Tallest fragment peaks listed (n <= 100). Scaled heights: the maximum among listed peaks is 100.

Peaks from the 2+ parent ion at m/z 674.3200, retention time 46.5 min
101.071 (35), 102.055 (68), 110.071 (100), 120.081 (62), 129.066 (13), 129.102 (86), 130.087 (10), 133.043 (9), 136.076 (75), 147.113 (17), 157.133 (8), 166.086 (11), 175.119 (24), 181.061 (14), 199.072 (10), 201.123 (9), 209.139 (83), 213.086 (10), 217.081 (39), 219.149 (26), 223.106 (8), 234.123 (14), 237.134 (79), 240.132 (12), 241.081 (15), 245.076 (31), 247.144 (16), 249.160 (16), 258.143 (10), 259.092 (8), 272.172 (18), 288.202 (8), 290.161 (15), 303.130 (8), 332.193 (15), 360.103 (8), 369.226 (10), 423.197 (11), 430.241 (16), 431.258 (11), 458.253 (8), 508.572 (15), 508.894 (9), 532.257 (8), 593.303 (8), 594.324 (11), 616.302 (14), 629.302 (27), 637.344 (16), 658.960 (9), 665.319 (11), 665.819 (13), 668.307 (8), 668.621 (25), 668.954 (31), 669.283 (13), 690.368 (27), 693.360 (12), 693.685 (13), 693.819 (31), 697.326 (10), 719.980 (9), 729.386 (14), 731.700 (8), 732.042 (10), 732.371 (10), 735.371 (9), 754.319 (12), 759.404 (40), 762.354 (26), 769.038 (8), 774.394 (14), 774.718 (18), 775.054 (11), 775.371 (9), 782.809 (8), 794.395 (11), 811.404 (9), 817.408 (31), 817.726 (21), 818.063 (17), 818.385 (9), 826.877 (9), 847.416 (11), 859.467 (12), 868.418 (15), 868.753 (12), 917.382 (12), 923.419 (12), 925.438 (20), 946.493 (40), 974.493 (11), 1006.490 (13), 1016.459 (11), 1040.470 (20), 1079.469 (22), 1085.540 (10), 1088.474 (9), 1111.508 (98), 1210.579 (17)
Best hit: HVADMAEYVGQK
Probability: 0.99
Other possibilities: none close
Modifications: none | Chemical formula: C58H90N16O19S | Monoisotopic mass: 1346.6289 Da | Error: -2.5 ppm | Explained intensity: 42% | Precursor neutral mass: 1346.625 Da | Residues whose order the peaks leave open: M5-E7, G10-Q11
Marked peaks:
y1+	147.113
y3+	332.193
y4+	431.258
y5+	594.324
y8+	925.438
y9+	1040.470
y10+	1111.508
y11+	1210.579
b2+	237.134
b4+	423.197
b7+	754.319
b8+	917.382
b9+	1016.459
y1-H2O+	129.102
y1-NH3+	130.087
y2-NH3+	258.143
b3-H2O+	290.161
a2+	209.139
precursor-H2O++	665.319
imm(Q)	101.071
imm(E)	102.055
imm(H)	110.071
imm(Y)	136.076
precursor-H2O++ isotope	665.819

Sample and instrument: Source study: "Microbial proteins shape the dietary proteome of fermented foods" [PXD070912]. Recorded for this sample: material: tempeh; extract: SDS lysate, S-Trap tryptic peptides. Protease for the digest: trypsin. Fragmentation: HCD; instrument: Orbitrap Exploris 480.